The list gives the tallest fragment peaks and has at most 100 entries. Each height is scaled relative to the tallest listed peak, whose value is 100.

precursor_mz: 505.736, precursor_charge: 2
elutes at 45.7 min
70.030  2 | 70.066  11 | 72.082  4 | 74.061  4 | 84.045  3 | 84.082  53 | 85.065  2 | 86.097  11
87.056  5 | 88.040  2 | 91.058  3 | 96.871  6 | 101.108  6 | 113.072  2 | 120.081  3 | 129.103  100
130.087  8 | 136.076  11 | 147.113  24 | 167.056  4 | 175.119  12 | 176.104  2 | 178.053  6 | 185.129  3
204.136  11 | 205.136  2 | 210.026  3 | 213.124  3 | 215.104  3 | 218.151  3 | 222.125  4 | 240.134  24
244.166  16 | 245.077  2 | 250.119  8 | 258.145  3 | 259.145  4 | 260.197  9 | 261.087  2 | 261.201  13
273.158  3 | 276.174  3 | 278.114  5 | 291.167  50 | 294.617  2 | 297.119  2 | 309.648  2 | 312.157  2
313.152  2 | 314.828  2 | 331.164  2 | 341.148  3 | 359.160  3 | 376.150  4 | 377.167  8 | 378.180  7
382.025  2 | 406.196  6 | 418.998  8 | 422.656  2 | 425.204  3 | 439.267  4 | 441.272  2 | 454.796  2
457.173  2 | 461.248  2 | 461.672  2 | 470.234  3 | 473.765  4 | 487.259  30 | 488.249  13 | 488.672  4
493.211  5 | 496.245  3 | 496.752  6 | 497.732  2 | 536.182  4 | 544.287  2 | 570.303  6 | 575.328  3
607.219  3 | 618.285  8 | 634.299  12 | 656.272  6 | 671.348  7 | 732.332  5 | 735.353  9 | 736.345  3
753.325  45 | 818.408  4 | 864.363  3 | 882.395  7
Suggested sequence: KEPYDC(cam)AK (prob. 0.99)
Mods: carbamidomethylation on C6
Share of listed intensity explained: 45%
Protein: Serine/threonine-protein kinase KSP1 (KSP1, P38691)
Interpreted peaks: Imm-P (70.066); Imm-E-18 (84.045); Imm-K-17 (84.082); Imm-D (88.040); a1 (101.108); y1-18 (129.103); y1-17 (130.087); Imm-Y (136.076); y1 (147.113); y2 (218.151); b2-18 (240.134); b2 (258.145); internal-PYD (376.150); y6(2+) (377.167); y3 (378.180); y4 (493.211); internal-PYDC(cam) (536.182); internal-PYDC(cam)A (607.219); y5 (656.272); y6 (753.325); b7 (864.363)

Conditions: Organism: Saccharomyces cerevisiae. Sample details: treatment: anti-FLAG pull-down (bait Xrn1-FLAG); extract: SDS-PAGE in-gel tryptic digest. The protein sample was treated with trypsin for digestion. Fragmentation: HCD; instrument: Q Exactive.